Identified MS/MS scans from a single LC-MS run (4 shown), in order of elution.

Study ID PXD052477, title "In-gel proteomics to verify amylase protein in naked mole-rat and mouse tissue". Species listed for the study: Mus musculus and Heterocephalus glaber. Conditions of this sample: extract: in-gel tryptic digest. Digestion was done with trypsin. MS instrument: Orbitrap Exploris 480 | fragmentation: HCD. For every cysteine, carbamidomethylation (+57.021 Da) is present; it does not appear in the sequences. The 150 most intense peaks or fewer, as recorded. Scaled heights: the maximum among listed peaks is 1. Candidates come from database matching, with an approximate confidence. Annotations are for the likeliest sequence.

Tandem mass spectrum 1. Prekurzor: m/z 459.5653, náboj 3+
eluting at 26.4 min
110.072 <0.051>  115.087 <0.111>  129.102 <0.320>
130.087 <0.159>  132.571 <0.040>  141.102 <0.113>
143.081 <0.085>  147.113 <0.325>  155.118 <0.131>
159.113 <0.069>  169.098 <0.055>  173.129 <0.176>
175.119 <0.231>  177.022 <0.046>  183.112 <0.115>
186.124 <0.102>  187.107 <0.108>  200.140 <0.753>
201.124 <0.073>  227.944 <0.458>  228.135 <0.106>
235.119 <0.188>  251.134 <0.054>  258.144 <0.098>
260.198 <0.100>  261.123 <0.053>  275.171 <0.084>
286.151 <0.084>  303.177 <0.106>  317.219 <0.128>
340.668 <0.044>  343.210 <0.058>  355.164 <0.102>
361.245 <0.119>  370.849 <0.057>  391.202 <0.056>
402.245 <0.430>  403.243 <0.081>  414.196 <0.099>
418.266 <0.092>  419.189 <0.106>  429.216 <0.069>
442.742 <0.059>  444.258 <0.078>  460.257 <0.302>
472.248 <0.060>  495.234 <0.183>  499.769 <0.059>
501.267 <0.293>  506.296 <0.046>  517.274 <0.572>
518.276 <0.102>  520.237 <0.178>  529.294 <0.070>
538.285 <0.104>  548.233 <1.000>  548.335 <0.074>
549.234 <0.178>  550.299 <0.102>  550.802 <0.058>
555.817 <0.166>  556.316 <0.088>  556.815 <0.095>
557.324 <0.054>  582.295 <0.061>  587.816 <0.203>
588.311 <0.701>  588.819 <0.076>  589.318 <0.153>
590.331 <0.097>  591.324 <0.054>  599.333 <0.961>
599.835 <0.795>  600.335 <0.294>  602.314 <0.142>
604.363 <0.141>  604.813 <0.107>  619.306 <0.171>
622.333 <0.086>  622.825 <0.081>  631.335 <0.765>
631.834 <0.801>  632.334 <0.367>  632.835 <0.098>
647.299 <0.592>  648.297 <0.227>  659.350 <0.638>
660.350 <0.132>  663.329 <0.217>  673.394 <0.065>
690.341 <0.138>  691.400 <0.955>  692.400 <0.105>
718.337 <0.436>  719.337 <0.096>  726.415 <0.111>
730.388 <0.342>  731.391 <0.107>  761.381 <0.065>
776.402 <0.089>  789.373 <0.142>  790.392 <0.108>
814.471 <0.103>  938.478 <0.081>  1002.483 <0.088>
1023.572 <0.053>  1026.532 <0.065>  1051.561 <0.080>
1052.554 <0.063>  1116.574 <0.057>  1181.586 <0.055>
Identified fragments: y(1) +R (175.119) | y(2) +Q (303.177) | y(3) +V (402.245) | y(4) +D (517.274) | y(5) +A (588.311) | y(6) +A (659.350) | y(7) +A (730.388) | b(3) +RMM (419.189) | b(4) +E (548.233) | b(5) +V (647.299) | b(6) +A (718.337) | b(7) +A (789.373) | y(2)-NH3 (286.151) | a(4) (520.237) | a(5) (619.306) | a(6) (690.341) | a(7) (761.381) | int. ADVQ (414.196) | y(4) 13C (518.276) | b(4) 13C (549.234) | y(5) 13C (589.318) | b(5) 13C (648.297) | y(6) 13C (660.350) | b(6) 13C (719.337) | y(7) 13C (731.391)
Putative peptide: RMMEVAAADVQR 99%
Calculated mass: 1375.6700 Da
Mass error: +2.9 ppm
Intensity explained: 33%
Bonds covered: 9 of 11
Taxon: Mus musculus
Another precursor seems to contribute: PHPYPALTPEQK (3+, m/z 459.91): y(1) (147.113) | b(2) (235.119) | y(2) (275.171) | b(4) (495.234) | y(4) (501.267) | y(5) (602.314) | b(6) (663.329)

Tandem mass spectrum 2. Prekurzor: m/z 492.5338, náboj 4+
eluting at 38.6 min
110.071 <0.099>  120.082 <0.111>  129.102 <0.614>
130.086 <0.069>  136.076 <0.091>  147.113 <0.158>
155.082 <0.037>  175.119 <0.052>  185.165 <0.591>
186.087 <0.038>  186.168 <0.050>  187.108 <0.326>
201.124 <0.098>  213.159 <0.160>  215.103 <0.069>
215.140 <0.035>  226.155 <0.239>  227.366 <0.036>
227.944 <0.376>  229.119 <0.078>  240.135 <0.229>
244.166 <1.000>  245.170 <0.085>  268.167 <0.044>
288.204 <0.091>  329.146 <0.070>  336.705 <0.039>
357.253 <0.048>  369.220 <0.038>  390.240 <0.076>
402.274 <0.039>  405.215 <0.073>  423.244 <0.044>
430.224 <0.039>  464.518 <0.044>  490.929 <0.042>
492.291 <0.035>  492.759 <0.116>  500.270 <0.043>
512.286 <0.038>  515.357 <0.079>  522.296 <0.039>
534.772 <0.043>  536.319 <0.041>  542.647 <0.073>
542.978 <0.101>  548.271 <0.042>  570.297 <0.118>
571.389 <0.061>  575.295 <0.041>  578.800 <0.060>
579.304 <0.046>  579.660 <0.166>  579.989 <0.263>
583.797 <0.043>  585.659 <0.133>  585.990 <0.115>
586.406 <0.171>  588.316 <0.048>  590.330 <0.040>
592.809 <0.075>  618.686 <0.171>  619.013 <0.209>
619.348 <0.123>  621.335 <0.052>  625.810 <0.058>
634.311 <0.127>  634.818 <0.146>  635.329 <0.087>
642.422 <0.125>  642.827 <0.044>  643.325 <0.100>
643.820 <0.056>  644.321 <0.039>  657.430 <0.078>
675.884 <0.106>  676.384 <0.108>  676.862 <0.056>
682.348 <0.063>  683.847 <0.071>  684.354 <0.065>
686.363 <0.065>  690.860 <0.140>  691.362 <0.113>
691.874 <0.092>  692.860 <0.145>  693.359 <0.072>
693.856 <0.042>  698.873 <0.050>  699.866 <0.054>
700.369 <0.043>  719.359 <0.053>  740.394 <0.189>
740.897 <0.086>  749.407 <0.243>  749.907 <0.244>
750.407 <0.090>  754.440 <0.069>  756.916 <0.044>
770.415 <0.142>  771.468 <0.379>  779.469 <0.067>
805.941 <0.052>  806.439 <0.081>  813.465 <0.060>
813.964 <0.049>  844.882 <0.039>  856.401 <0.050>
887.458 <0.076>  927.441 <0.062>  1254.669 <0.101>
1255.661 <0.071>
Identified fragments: y(1) +K (147.113) | y(2) +P (244.166) | y(3) +I (357.253) | y(5) +TI (571.389) | y(6) +A (642.422) | y(7)++ +H (390.240) | y(12)++ (675.884) | y(14)++ +KF (813.465) | y(14)+++ (542.647) | y(15)+++ +E (585.659) | y(16)+++ +V (618.686) | b(2) +LV (213.159) | b(7)+++ (268.167) | b(12)++ (698.873) | b(13)++ +T (749.407) | b(14)++ +I (805.941) | y(1)-H2O (129.102) | y(1)-NH3 (130.086) | y(2)-H2O (226.155) | b(13)-H2O++ (740.394) | a(2) (185.165) | int. EKF (405.215) | immonium H (110.071) | immonium F (120.082) | a(2) 13C (186.168) | y(2) 13C (245.170) | y(14)+++ 13C (542.978) | y(15)+++ 13C (585.990) | y(12)++ 13C (676.384) | b(13)-H2O++ 13C (740.897) | b(13)++ 13C (749.907) | b(13)++ 13C2 (750.407) | b(14)++ 13C (806.439) | y(14)++ 13C (813.964)
Putative peptide: LVEKFGKEWAHATIIPK 99%
Calculated mass: 1966.1040 Da
Mass error: +1.1 ppm
Intensity explained: 45%
Bonds covered: 12 of 16
Another precursor seems to contribute: DVNAAIAAIK (2+, m/z 493.29): b(2) (215.103) | b(3) (329.146) | y(4) (402.274) | y(5) (515.357) | y(7) (657.430)

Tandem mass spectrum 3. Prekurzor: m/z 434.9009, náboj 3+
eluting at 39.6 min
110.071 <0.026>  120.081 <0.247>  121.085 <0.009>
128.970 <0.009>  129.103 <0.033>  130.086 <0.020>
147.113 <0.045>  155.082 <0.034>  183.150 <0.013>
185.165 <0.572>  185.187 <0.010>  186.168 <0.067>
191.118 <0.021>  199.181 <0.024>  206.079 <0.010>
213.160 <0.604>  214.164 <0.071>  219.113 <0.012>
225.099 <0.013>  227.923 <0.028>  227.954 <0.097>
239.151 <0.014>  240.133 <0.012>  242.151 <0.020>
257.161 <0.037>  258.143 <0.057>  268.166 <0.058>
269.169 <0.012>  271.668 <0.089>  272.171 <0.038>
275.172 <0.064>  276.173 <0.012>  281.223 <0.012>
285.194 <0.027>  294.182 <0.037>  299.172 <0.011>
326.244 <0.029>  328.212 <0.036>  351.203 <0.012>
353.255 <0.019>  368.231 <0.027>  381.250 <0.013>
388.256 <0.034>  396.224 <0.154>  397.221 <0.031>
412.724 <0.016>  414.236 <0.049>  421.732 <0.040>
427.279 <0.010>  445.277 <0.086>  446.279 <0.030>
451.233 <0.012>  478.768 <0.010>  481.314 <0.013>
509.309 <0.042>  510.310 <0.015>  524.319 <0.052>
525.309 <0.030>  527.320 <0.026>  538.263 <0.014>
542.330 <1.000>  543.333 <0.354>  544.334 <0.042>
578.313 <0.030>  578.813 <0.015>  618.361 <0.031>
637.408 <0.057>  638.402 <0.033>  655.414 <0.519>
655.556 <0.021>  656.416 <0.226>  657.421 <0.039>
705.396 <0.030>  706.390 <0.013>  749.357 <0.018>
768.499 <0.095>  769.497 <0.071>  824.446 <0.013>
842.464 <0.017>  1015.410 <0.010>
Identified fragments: y(1) +K (147.113) | y(2) +F (294.182) | y(5) +PNI (618.361) | y(6) +S (705.396) | y(7) +H (842.464) | y(7)++ (421.732) | y(10)++ +AEL (578.313) | b(2) +FA (219.113) | y(1)-H2O (129.103) | y(1)-NH3 (130.086) | y(2)-H2O (276.173) | y(7)-H2O (824.446) | y(7)-H2O++ (412.724) | a(2) (191.118) | immonium H (110.071) | immonium F (120.081) | immonium F 13C (121.085) | y(10)++ 13C (578.813)
Putative peptide: FAELHSPNIFK 90%
Calculated mass: 1301.6768 Da
Mass error: +3.1 ppm
Intensity explained: 11%
Bonds covered: 7 of 10

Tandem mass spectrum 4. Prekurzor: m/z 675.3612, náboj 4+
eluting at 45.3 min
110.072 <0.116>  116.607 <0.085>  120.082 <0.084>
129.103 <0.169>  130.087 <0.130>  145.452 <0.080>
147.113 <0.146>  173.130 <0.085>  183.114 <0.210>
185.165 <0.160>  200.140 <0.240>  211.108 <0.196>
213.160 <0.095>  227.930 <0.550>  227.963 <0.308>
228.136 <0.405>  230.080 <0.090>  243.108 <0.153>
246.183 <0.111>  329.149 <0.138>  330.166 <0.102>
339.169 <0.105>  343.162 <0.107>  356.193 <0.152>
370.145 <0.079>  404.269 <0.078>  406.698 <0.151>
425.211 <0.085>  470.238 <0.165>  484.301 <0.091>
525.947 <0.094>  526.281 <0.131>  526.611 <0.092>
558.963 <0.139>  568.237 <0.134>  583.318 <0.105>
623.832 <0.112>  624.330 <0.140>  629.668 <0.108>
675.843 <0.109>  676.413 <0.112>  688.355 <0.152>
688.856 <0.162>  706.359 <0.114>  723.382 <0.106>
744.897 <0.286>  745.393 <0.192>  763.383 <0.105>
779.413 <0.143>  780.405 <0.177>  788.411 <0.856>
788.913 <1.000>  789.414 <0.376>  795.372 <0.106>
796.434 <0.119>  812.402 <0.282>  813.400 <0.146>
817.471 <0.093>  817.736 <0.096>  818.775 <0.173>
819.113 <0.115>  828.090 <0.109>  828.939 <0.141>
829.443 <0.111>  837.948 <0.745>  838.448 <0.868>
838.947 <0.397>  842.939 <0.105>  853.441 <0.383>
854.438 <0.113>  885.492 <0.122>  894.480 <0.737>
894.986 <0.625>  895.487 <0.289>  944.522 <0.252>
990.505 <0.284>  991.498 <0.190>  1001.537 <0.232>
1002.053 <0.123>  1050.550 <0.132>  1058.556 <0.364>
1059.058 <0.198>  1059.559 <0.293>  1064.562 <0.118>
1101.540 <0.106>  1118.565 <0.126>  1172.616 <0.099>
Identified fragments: y(1) +K (147.113) | y(2) +V (246.183) | y(7) (796.434) | y(8) +G (853.441) | y(9) +H (990.505) | y(10) +Q (1118.565) | y(11)++ +K (623.832) | y(12)++ +E (688.355) | y(13)++ +L (744.897) | y(14)++ +S (788.411) | y(14)+++ (525.947) | y(15)++ +V (837.948) | y(15)+++ (558.963) | y(16)++ +L (894.480) | y(18)++ +DV (1001.537) | y(19)++ +N (1058.556) | b(2) +LN (228.136) | b(3) +Q (356.193) | b(4) +N (470.238) | b(5) +L (583.318) | b(7) +ND (812.402) | y(1)-H2O (129.103) | y(1)-NH3 (130.087) | y(10)-NH3 (1101.540) | y(14)-H2O++ (779.413) | y(15)-H2O++ (828.939) | y(16)-H2O++ (885.492) | b(2)-NH3 (211.108) | b(3)-NH3 (339.169) | b(7)-NH3 (795.372) | a(2) (200.140) | int. VL-CO (185.165) | int. VL (213.160) | int. ND (230.080) | int. NQ (243.108) | int. NDV (329.149) | int. SLE (330.166) | int. LND (343.162) | immonium H (110.072) | immonium F (120.082) | y(14)+++ 13C (526.281) | y(14)+++ 13C2 (526.611) | y(11)++ 13C (624.330) | y(12)++ 13C (688.856) | y(13)++ 13C (745.393) | y(14)++ 13C (788.913) | y(14)++ 13C2 (789.414) | b(7) 13C (813.400) | y(15)-H2O++ 13C (829.443) | y(15)++ 13C (838.448) | y(15)++ 13C2 (838.947) | y(8) 13C (854.438) | y(16)++ 13C (894.986) | y(16)++ 13C2 (895.487) | y(19)++ 13C (1059.058) | y(19)++ 13C2 (1059.559)
Putative peptide: LNQNLNDVLVSLEKQHGSNTFTVK 99%
Calculated mass: 2697.4086 Da
Mass error: +2.6 ppm
Intensity explained: 76%
Bonds covered: 18 of 23
Taxon: Mus musculus